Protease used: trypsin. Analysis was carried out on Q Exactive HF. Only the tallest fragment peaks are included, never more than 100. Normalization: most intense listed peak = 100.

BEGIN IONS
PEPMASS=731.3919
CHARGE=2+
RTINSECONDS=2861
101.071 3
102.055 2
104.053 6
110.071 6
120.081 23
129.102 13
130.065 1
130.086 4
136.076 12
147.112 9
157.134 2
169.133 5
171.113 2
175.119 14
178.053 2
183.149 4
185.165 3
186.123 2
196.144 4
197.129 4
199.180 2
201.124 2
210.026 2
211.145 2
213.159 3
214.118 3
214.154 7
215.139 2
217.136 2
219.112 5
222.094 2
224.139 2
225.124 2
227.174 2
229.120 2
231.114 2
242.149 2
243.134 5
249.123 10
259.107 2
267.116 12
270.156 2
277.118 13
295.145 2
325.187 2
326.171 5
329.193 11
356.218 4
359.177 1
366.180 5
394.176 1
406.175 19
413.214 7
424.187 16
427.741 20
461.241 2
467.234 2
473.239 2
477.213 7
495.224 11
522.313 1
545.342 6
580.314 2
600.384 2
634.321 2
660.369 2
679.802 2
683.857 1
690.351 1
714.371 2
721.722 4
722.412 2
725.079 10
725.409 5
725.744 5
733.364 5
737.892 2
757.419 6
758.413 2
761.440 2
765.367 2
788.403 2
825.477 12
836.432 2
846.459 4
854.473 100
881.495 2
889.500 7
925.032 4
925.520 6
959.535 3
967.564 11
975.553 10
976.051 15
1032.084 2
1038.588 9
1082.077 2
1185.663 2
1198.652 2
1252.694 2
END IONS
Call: not identified